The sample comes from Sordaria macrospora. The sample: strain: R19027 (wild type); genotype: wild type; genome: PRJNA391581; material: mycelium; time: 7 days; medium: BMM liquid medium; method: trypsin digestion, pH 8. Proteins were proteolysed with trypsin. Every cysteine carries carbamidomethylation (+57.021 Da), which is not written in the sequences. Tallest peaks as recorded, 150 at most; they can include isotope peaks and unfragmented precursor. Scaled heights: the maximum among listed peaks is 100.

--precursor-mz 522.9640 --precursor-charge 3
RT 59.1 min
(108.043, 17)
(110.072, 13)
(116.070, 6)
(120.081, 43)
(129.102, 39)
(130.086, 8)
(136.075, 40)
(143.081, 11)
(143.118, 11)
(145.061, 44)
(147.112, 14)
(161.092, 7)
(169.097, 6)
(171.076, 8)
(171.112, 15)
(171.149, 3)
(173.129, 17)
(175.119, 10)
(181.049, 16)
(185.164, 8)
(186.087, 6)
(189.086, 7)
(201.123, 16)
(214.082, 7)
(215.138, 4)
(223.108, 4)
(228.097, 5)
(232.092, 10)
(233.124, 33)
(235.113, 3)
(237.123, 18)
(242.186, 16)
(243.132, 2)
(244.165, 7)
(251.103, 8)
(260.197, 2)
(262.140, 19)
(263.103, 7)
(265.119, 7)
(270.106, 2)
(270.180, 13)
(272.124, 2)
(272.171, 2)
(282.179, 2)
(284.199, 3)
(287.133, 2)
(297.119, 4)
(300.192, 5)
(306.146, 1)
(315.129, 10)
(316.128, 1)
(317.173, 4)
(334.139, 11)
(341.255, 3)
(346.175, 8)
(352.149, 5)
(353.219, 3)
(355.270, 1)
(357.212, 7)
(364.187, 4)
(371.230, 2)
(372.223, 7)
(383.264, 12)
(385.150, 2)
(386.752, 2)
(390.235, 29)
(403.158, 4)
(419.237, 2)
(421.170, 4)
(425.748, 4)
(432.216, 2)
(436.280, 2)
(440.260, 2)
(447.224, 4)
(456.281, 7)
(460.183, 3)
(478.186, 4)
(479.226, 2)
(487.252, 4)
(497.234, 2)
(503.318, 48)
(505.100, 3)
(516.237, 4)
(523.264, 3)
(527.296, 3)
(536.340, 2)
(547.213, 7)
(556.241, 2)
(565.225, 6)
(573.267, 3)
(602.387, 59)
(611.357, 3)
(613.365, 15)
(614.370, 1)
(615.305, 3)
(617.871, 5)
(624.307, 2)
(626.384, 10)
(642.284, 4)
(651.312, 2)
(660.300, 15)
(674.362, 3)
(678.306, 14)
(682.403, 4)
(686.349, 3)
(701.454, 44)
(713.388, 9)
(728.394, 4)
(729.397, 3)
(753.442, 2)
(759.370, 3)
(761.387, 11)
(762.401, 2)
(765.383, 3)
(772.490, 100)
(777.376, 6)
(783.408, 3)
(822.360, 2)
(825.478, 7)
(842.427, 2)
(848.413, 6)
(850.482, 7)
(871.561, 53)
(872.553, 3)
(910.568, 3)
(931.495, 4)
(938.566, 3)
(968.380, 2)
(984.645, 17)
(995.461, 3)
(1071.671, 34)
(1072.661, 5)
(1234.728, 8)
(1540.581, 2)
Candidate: SGSTYSLVAVVLKDK (prob. 99%)
Calculated mass: 1565.8665 Da | Backbone bonds with an ion: 13 of 14 | Stretches of unproven order: S1-G2
Peak annotations: 772.49 y7 | 602.39 y5 | 871.56 y8 | 503.32 y4 | 145.06 b2 | 701.45 y6 | 136.08 imm(Y) | 129.10 y1-H2O | 1071.67 y10 | 390.24 y3 | 262.14 y2 | 237.12 int. TY-CO | 984.65 y9 | 173.13 int. SL-CO | 201.12 int. SL | 242.19 int. LK | 171.11 int. VA | 147.11 y1 | 678.31 b7-H2O | 270.18 int. VAV | 383.26 int. LVAV | 143.12 int. VA-CO | 334.14 int. STY-H2O | 232.09 b3 | 315.13 b4-H2O | 251.10 int. YS | 1234.73 y11 | 130.09 y1-NH3 | 171.08 int. ST-H2O | 346.18 int. YSL-H2O | 161.09 int. ST-CO | 214.08 b3-H2O | 456.28 int. VLKD | 189.09 int. ST | 265.12 int. TY | 357.21 int. LKD | 372.22 y3-H2O | 848.41 b9-H2O | 777.38 b8-H2O | 565.23 b6-H2O | 352.15 int. STY | 300.19 int. SLV | 617.87 y11++ | 364.19 int. YSL | 223.11 int. YS-CO | 341.26 int. VLK | 371.23 int. SLVA | 282.18 int. SLV-H2O | 536.34 y10++ | 436.28 y8++ | 386.75 y7++